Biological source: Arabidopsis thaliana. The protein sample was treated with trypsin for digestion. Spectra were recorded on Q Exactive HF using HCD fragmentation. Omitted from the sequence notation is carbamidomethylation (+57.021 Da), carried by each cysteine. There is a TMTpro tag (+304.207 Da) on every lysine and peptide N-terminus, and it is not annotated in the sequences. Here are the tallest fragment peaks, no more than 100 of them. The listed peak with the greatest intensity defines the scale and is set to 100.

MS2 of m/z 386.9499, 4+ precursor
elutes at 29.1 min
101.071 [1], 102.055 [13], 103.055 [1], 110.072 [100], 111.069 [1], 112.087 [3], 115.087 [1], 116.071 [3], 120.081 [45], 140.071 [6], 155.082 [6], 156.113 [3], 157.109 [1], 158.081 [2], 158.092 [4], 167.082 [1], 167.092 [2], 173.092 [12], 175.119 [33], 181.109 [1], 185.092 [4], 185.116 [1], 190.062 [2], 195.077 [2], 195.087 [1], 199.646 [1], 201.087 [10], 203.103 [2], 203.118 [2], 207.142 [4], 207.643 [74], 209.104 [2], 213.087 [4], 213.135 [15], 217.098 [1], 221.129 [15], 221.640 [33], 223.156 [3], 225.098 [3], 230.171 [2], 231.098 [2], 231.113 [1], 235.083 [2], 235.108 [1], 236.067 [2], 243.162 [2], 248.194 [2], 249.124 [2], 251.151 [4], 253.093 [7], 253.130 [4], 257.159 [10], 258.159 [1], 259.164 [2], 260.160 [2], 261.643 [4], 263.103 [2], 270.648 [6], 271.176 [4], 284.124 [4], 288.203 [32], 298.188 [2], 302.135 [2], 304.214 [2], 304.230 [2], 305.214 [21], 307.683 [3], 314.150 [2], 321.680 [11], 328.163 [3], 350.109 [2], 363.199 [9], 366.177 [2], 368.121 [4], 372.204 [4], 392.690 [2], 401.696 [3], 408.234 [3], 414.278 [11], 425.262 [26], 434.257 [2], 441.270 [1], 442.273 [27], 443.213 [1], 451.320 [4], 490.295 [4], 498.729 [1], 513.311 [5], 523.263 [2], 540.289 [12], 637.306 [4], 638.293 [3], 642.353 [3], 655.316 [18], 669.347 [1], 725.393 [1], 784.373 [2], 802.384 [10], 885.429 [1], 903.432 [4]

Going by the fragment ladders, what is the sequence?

The precursor's neutral mass is 1543.770 Da, given m/z 386.9499 and charge 4+.

y series, C-terminal end first, starting from the mass of water plus a proton (19.018):
y1 175.119: +156.101 = R
y2 288.203: +113.084 = L/I
y3 425.262: +137.059 = H
y4 540.289: +115.027 = D
y5 655.316: +115.027 = D
y6 802.384: +147.068 = F
y7 903.432: +101.048 = T
Last y ion to whole peptide (MH+): 641.35 = unidentified residues

b series | from N-terminus | start H+ (1.007):
b1 442.273: +441.266 = H with the terminal +304.21
b2 513.311: +71.038 = A
b3 642.353: +129.042 = E

HAETFDDHLR, calculated mass 1543.770 Da, is the peptide that was matched. The ladders do not distinguish L from I.

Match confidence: very high, 99%
Explained peaks: y1 at 175.119, y2 at 288.203, y3 at 425.262, y3(2+) at 213.135, y4 at 540.289, y4(2+) at 270.648, y5 at 655.316, y5(2+) at 328.163, y6 at 802.384, y6(2+) at 401.696, y7 at 903.432, b1 at 442.273, b1(2+) at 221.640, b2 at 513.311, b2(2+) at 257.159, b3 at 642.353, b3(2+) at 321.680, b4(2+) at 372.204, y1-H2O at 157.109, y1-NH3 at 158.092, y2-NH3 at 271.176, y3-NH3 at 408.234, y4-NH3 at 523.263, y4-H2O(2+) at 261.643, y5-H2O at 637.306, y5-NH3 at 638.293, y6-H2O at 784.373, y6-H2O(2+) at 392.690, y7-H2O at 885.429, y7-H2O(2+) at 443.213, b4-H2O at 725.393, b4-H2O(2+) at 363.199, a1 at 414.278, internal AE-CO at 173.092, internal AE at 201.087, internal ET-CO at 203.103, internal ET-H2O at 213.087, internal TF-CO at 221.129, internal HL-CO at 223.156, internal DH-CO at 225.098, internal ET at 231.098, internal TF-H2O at 231.113, internal FD-CO at 235.108, internal TF at 249.124, internal HL at 251.151, internal DH at 253.093, internal FD at 263.103, internal AET-H2O at 284.124, internal AET at 302.135, internal DHL at 366.177, internal DDH at 368.121, imm(E) at 102.055, imm(H) at 110.072, imm(R-NH3) at 112.087, imm(F) at 120.081, tag ion at 305.214